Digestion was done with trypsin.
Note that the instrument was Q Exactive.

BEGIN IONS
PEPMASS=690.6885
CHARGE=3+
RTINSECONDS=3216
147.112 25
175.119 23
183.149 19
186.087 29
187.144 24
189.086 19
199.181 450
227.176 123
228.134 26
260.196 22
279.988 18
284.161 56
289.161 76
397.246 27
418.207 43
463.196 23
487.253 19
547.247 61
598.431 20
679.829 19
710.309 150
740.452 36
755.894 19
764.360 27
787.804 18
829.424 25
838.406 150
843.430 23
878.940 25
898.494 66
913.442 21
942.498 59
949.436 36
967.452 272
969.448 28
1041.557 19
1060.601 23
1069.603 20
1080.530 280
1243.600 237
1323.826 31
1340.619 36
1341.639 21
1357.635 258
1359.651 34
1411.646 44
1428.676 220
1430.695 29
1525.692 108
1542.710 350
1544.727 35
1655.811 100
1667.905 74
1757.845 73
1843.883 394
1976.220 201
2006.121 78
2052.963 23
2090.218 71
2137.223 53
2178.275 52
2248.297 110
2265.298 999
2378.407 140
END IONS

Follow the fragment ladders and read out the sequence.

Precursor record: m/z 690.6885 | charge 3+ | neutral mass 2069.044 Da.

Starting from water plus a proton (19.018), the y series reads from the C-terminus:
y1 175.119: +156.101 = R
y2 289.161: +114.042 = N
y3 418.207: +129.046 = E
y4 547.247: +129.040 = E
y5 710.309: +163.062 = Y
y6 838.406: +128.097 = K
y7 967.452: +129.046 = E
y8 1080.530: +113.078 = L/I
y9 1243.600: +163.070 = Y
y10 1357.635: +114.035 = N
y11 1428.676: +71.041 = A
y12 1542.710: +114.034 = N
y13 1655.811: +113.101 = L/I
y15 1843.883: +188.072 = a mass that would fit G + M, or S + T
Remainder from the last y ion to MH+: 226.17 = a mass that would fit L/I + L/I

From these steps alone: [gap 226.17][gap 188.072]LNANYLEKYEENR. Read L as L or I.

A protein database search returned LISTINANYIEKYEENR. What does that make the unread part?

226.17 = LI (calculated 226.168)
188.072 = ST (calculated 188.080)
Peptide mass: 2069.043 Da (calculated).

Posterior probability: 99%
Marked peaks:
- 199.18: a2
- 1843.88: y15
- 1542.71: y12
- 1080.53: y8
- 967.45: y7
- 1357.64: y10
- 1243.60: y9
- 1428.68: y11
- 710.31: y5
- 838.41: y6
- 227.18: b2
- 1525.69: y12-NH3
- 1655.81: y13
- 289.16: y2
- 547.25: y4
- 1411.65: y11-NH3
- 418.21: y3
- 949.44: y7-H2O
- 1340.62: y10-NH3
- 186.09: internal NA
- 397.25: b4-H2O
- 228.13: internal IN
- 878.94: y14²⁺
- 175.12: y1
- 463.20: internal NANY
- 913.44: y15-H2O²⁺
- 189.09: internal ST